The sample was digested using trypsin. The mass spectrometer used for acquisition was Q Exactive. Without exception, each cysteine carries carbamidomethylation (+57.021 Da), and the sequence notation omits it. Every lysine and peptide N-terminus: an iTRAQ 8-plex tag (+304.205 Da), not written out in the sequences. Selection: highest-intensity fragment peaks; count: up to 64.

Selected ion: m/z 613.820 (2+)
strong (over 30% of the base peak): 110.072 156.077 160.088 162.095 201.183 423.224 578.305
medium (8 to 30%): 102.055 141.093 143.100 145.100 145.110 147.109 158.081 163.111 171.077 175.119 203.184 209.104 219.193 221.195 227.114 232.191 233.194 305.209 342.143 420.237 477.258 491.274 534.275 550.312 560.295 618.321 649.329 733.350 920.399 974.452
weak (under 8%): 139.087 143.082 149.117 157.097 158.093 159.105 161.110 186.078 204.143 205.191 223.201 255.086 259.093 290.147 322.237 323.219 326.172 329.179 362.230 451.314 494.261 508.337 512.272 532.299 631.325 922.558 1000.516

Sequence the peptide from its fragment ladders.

A neutral mass of 1225.625 Da follows from the precursor at m/z 613.820 with charge 2+.

y series, read from the C-terminus, starting from water plus a proton (19.018):
y1 156.077: +137.059 = H
y2 227.114: +71.037 = A
y3 342.143: +115.029 = D
y ion 649.329: +307.186 = a gap, not read here
How far from the last y ion to MH+? 577.30 = maybe C(+57.02) + L/I, or S + W, after taking off the terminal +304.21; order not shown

b series, read from the N-terminus, starting from a proton (1.007):
b1 420.237: +419.230 = D with the terminal +304.21
b2 477.258: +57.021 = G
b3 578.305: +101.047 = T
b ion 1000.516: +422.211 = a gap, not read here
Difference between MH+ less water and the last b ion: 208.11 = maybe A + H; order not shown

From these steps alone: DGT[307.186]DAH.

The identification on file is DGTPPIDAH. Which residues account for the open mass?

The gap of 307.186 is PPI, calculated 307.190.
Whole peptide: calculated 1225.625 Da, measured 1225.625.

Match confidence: high, 99%
Peak labels: {"110.072": "imm H", "156.077": "y1", "209.104": "y2-H2O", "227.114": "y2", "326.172": "internal PID", "342.143": "y3", "420.237": "b1", "423.224": "internal PPID", "477.258": "b2", "494.261": "internal PPIDA", "534.275": "y5-H2O", "550.312": "a3", "560.295": "b3-H2O", "578.305": "b3", "631.325": "y6-H2O", "649.329": "y6", "1000.516": "b7"}